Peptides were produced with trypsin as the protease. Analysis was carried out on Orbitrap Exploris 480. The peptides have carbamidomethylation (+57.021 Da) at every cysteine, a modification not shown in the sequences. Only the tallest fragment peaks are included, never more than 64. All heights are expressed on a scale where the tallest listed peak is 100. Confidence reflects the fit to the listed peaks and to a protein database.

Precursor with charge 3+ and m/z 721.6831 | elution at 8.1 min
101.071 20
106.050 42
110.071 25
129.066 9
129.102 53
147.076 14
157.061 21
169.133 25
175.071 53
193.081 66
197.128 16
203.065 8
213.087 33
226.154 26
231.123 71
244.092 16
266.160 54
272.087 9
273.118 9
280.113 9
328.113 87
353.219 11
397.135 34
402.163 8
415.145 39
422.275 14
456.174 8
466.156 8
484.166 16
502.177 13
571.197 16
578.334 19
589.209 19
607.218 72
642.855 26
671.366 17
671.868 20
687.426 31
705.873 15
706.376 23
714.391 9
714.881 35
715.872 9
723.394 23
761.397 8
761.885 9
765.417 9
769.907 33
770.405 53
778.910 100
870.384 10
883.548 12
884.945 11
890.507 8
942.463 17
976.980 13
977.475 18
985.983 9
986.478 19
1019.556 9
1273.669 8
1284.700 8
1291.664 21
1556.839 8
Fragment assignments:
imm. Q	101.071
y1	106.050
imm. H	110.071
internal PV-CO	169.133
y2-H2O	175.071
y2	193.081
internal PV	197.128
internal DS	203.065
internal PD	213.087
internal PK	226.154
b2	266.160
internal SNA	273.118
y3	280.113
internal PDD	328.113
internal SNAE	402.163
internal PDDS	415.145
internal PKPV	422.275
internal QPDD	456.174
internal PDDSS	502.177
b11^2	578.334
y6-H2O	589.209
y6	607.218
b12^2	642.855
b13^2	671.366
b13^2 M+1	671.868
b6	687.426
b14-H2O^2	705.873
b14-H2O^2 M+1	706.376
b14^2	714.881
b15-H2O^2	769.907
b15-H2O^2 M+1	770.405
b15^2	778.910
b8	883.548
b17^2	884.945
b18^2	942.463
b19-H2O^2	976.980
b19-NH3^2	977.475
b19^2	985.983
b19^2 M+1	986.478
b12	1284.700
Sequence: KHPKPVPVSNAEGSQPDDSSS (confidence 99%)
Modified residues: none; Precursor error: +1.6 ppm; Intensity explained: 73%; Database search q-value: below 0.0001